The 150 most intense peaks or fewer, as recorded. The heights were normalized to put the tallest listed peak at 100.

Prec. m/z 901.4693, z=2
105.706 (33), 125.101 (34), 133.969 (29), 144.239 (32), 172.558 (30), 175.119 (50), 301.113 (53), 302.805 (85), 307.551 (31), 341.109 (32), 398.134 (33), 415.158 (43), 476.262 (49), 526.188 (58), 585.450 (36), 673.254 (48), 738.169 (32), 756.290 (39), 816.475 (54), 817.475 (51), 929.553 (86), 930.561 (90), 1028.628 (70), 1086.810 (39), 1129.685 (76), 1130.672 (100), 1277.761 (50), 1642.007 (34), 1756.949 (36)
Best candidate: [Gln->pyro-Glu]-QNDGQFTVIQLVGMLR
How sure: 99%
Other candidates: nothing close
Modified residues: cyclisation to pyroglutamate on the N-terminus
Formula: C79H128N22O24S
Explained intensity: 58%
Stretches of unproven order: Q1-D3, Q10-V12, G13-L15
Fragment assignments:
y(1) 175.119
int(DGQ) 301.113
b(3) 341.109
b(4) 398.134
int(NDGQ) 415.158
y(4) 476.262
b(5) 526.188
b(6) 673.254
b(7)-H2O 756.290
y(7) 816.475
y(7) 13C 817.475
y(8) 929.553
y(8) 13C 930.561
y(9) 1028.628
y(10) 1129.685

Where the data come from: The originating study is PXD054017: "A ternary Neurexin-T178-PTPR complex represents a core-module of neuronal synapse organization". Organisms in this study: Mus musculus and Rattus norvegicus. The digestion used trypsin.